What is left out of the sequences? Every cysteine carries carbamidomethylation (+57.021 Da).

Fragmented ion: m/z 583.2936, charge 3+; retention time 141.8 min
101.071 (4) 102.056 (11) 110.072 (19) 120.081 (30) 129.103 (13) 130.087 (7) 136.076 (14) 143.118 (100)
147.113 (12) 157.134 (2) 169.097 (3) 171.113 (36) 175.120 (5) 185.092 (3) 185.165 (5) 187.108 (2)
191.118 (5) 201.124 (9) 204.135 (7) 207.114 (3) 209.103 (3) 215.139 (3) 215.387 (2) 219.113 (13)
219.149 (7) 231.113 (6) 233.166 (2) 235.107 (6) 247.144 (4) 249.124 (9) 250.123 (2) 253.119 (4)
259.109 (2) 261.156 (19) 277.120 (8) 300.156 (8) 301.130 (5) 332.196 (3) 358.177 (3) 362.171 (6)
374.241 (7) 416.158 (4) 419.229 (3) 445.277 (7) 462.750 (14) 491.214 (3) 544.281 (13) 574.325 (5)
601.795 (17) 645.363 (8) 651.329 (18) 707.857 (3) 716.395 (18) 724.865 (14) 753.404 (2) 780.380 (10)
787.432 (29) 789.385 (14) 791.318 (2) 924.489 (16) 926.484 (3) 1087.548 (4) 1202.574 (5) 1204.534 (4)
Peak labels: 147.113 is y1, 204.135 is y2, 261.156 is y3, 374.241 is y4, 445.277 is y5, 574.325 is y6, 645.363 is y7, 716.395 is y8, 787.432 is y9, 924.489 is y10, 462.750 is y10²⁺, 1087.548 is y11, 544.281 is y11²⁺, 1202.574 is y12, 601.795 is y12²⁺, 651.329 is y13²⁺, 724.865 is y14²⁺, 789.385 is y15²⁺, 171.113 is b2, 300.156 is b3, 129.103 is y1-H2O, 130.087 is y1-NH3, 187.108 is y2-NH3, 780.380 is y15-H2O²⁺, 143.118 is a2, 209.103 is int(HA), 219.149 is int(FV-CO), 247.144 is int(FV), 249.124 is int(EF-CO), 259.109 is int(EF-H2O), 277.120 is int(EF), 301.130 is int(YH), 362.171 is int(FVD), 416.158 is int(DYH), 491.214 is int(EFVD), 102.056 is imm(E), 110.072 is imm(H), 120.081 is imm(F), 136.076 is imm(Y)
Proposed peptide: GLEFVDYHAAAEALGGK
Estimated probability: 0.99
Modifications: none; Molecular formula: C79H118N20O25; Theoretical neutral mass: 1746.8577 Da; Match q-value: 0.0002; Protein: 2-hydroxyacyl-CoA lyase 2 (ILVBL, A0A8V0X9N1); Organism: Gallus gallus; Observed mass: 1746.859 Da; Peptide ends: one end was not made by the enzyme; Order not fixed by the main ion series: G1-L2

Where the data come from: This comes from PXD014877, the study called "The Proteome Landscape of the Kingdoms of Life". Conditions of this sample: organism: Gallus gallus; fraction: high-pH fraction 7. Digestion: trypsin. Fragmentation was carried out by HCD, with Q Exactive as the instrument.